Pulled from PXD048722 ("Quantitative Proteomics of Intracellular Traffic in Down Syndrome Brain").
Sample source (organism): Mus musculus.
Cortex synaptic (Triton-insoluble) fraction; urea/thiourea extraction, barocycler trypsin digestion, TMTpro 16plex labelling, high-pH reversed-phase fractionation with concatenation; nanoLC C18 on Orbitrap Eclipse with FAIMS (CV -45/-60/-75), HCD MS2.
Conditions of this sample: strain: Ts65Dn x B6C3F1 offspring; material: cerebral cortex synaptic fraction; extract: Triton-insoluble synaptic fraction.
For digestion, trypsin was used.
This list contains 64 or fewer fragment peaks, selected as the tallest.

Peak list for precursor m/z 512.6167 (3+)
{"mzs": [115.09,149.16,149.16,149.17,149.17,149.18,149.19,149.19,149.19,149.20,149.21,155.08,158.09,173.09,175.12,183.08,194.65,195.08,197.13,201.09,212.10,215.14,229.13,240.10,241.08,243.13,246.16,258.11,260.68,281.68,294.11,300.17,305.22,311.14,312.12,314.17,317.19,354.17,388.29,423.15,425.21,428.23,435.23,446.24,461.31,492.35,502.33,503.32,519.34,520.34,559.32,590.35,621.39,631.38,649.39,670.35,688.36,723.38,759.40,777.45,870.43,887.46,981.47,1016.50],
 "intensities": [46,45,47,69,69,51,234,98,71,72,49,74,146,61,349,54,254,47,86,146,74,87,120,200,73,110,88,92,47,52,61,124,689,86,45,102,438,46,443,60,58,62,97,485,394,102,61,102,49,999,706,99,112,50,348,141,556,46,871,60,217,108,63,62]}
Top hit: SK[TMTpro]EQAELEAAR
Chance of being right: 99%
Elemental formula: C58[13C]7H111N17[15N]2O23
Calculated monoisotopic mass: 1534.8276 Da
Backbone bonds with an ion: 9 of 10
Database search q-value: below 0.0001
From protein: Plectin (Plec, Q9QXS1)
Residues: 2106-2116
Species: Mus musculus
Neutral mass: 1534.828 Da
Residues the ladder does not order: S1-K2
Fragment matches: {"b2": 520.34, "y7": 759.40, "y5": 559.32, "tag ion": 305.22, "y6": 688.36, "y4": 446.24, "y3": 317.19, "y1": 175.12, "b3": 649.39, "y8-NH3": 870.43, "EQ-H2O internal": 240.10, "AE internal": 201.09, "y1-NH3": 158.09, "y6-H2O": 670.35, "y3-NH3": 300.17, "y2-NH3": 229.13, "a3": 621.39, "EL internal": 243.13, "y8": 887.46, "b2-NH3": 503.32, "a2": 492.35, "AEL internal": 314.17, "y8-H2O^2": 435.23, "EQ internal": 258.11, "y2": 246.16, "EL-CO internal": 215.14, "y4-H2O": 428.23, "y9": 1016.50, "AE-CO internal": 173.09, "b2-H2O": 502.33, "b4": 777.45, "AE-H2O internal": 183.08, "b3-H2O": 631.38, "b2^2": 260.68}